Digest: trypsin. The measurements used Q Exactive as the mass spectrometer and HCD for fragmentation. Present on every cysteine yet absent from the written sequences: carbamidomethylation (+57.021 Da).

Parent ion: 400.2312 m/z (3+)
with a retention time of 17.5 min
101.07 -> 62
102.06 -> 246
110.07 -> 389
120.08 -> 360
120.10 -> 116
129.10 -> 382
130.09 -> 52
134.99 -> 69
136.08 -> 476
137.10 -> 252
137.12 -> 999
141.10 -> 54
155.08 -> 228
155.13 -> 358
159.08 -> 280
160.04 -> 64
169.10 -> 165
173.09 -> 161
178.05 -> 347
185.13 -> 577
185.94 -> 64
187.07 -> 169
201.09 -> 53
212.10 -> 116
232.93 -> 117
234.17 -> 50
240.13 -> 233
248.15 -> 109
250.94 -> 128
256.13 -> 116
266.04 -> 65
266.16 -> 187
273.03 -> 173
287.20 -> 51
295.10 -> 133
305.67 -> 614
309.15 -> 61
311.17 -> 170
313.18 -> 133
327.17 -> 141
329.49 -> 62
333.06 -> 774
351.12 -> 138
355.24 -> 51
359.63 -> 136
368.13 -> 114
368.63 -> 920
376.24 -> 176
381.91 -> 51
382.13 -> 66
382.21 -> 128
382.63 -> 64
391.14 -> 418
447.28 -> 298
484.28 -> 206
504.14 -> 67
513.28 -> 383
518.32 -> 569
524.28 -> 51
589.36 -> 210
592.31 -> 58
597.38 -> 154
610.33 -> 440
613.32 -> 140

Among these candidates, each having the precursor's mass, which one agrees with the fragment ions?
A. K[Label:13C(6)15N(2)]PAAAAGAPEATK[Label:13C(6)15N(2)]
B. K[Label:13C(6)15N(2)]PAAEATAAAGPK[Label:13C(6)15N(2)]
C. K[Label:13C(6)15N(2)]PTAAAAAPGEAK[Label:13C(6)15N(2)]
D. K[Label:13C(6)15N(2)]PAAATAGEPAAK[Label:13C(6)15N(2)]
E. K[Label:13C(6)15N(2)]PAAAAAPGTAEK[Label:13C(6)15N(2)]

Option E: K[Label:13C(6)15N(2)]PAAAAAPGTAEK[Label:13C(6)15N(2)].

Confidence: almost certain, 99%
Annotated peaks:
mz,ion
137.12,y(1)-H2O
305.67,y(6)^2
518.32,b(6)
610.33,y(6)
513.28,y(5)
155.13,y(1)
447.28,b(5)
102.06,E immonium
240.13,int(PAA)
589.36,b(7)
266.16,y(2)-H2O
376.24,b(4)
311.17,int(PAAA)
327.17,int(APGT)
382.21,int(PAAAA)
256.13,int(PGT)
592.31,y(6)-H2O
287.20,b(3)-H2O
234.17,b(2)